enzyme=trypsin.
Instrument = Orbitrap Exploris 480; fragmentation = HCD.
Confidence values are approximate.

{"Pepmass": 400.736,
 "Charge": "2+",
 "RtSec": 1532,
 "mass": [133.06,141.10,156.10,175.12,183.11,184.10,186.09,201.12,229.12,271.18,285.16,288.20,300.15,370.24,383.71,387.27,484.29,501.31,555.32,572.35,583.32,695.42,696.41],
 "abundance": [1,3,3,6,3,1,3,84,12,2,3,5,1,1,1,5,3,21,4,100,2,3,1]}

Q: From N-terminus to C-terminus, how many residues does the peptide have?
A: 7 residues long.

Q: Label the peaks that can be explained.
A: 175.12: y1; 186.09: int(AN); 201.12: a2; 229.12: b2; 271.18: y2-NH3; 285.16: int(ANV); 288.20: y2; 300.15: b3; 370.24: y3-NH3; 387.27: y3; 484.29: y4-NH3; 501.31: y4; 555.32: y5-NH3; 572.35: y5

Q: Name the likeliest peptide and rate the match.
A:
* DIANVLR, very high, 99%

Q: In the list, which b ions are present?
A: b2 and b3.

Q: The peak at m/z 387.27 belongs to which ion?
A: The ion y3 accounts for m/z 387.27: the last 3 residues (VLR), charge 1+.

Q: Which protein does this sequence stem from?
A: Multifunctional fusion protein (secD, F0RGC4, Cellulophaga lytica), residues 467 to 473; the same sequence is also encoded elsewhere (other genes: 1).

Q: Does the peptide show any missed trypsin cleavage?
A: None were missed.